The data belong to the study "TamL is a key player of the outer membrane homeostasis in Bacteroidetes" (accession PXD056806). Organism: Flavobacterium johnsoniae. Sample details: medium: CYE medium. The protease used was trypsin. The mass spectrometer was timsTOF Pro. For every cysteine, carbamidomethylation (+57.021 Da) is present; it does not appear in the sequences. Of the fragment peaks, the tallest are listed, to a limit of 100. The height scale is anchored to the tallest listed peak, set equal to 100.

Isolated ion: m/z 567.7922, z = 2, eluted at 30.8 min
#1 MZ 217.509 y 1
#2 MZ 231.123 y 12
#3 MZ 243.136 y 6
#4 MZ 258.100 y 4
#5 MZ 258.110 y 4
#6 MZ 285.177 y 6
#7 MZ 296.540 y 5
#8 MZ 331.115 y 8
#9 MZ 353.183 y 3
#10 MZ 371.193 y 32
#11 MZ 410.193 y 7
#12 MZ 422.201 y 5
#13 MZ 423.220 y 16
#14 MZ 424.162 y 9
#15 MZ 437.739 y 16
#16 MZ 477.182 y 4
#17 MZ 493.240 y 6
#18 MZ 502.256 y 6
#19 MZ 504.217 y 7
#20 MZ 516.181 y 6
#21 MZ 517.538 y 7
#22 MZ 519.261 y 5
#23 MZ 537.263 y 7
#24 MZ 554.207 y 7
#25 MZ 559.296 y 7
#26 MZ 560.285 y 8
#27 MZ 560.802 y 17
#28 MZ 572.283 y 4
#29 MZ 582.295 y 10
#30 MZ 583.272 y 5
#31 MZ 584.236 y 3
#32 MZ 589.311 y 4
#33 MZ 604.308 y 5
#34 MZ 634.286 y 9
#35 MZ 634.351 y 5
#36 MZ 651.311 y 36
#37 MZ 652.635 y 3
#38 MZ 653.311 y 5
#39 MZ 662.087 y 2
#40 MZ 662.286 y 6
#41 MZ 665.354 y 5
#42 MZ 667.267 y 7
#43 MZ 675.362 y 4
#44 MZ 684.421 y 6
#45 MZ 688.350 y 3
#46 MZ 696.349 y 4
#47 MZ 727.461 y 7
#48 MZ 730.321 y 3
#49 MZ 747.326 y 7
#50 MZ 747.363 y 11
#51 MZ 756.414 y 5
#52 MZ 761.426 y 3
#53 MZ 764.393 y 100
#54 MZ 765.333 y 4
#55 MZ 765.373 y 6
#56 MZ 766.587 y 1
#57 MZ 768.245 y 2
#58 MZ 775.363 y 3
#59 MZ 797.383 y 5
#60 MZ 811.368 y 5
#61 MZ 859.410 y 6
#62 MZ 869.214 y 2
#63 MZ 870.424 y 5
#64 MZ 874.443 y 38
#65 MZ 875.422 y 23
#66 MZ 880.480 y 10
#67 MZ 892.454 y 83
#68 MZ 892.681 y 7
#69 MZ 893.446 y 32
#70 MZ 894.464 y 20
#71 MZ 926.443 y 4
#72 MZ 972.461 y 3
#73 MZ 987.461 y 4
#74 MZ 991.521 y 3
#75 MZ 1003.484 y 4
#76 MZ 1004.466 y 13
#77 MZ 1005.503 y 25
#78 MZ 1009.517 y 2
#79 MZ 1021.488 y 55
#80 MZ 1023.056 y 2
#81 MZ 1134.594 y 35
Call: IEQINNFEK (99%)
Chemical formula: C50H79N13O17 | Monoisotopic mass: 1133.5717 Da | Matched intensity: 50% | From protein: Polyphosphate:nucleotide phosphotransferase, PPK2 family (SAMN05444388_102612, A0A1M5JMJ7) | Location: 162-170 | Measured neutral mass: 1133.570 Da | Order not fixed by the main ion series: F7-K9
Peak identities:
y6	764.393
y7	892.454
y8	1021.488
y7-H2O	874.443
y5	651.311
b3	371.193
y7-NH3	875.422
y3	423.220
y8-NH3	1004.466
y6-NH3	747.363
y5-NH3	634.286
y4	537.263
b2	243.136
y4-H2O	519.261
y8-H2O	1003.484
int. EQ	258.110
b3-H2O	353.183